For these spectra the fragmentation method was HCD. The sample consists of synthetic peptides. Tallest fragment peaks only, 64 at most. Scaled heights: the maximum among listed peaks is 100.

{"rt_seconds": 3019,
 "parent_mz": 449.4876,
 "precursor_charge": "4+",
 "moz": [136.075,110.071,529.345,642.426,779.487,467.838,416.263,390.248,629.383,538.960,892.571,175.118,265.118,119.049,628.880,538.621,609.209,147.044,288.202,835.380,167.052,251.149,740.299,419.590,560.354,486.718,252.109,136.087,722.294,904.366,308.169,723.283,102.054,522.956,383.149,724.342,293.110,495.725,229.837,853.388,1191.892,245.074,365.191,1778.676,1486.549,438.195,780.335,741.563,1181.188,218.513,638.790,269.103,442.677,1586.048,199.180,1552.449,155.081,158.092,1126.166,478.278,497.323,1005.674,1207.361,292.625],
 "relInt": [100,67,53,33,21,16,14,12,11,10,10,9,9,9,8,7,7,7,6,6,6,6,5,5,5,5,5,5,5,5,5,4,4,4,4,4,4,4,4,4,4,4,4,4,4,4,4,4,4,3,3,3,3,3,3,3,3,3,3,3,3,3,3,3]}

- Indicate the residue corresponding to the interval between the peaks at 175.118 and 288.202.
  Observed 113.084, residue mass 113.084, matched to leucine or isoleucine (L/I).

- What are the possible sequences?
  1) YEDMHNIIHILQIR (0.99)

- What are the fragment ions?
  102.05 (imm E) | 110.07 (imm H) | 136.08 (imm Y) | 158.09 (y_1-NH3) | 175.12 (y_1) | 251.15 (internal IH) | 252.11 (internal HN) | 265.12 (a_2) | 288.20 (y_2) | 293.11 (b_2) | 365.19 (internal HNI) | 383.15 (internal MHN) | 390.25 (y_6^2) | 416.26 (y_3) | 419.59 (y_10^3) | 478.28 (internal HNII) | 529.35 (y_4) | 560.35 (y_9^2) | 628.88 (y_10^2) | 629.38 (y_10^2 iso1) | 642.43 (y_5) | 779.49 (y_6) | 892.57 (y_7)

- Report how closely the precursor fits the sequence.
  Theoretical m/z 449.4884; mass error -1.9 ppm.

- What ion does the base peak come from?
  m/z 136.075 is identified as imm Y, representing the immonium ion of tyrosine.

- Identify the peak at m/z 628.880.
  The ion y_10^2 accounts for m/z 628.880: the last 10 residues (HNIIHILQIR), charge 2+.

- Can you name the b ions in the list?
  b2.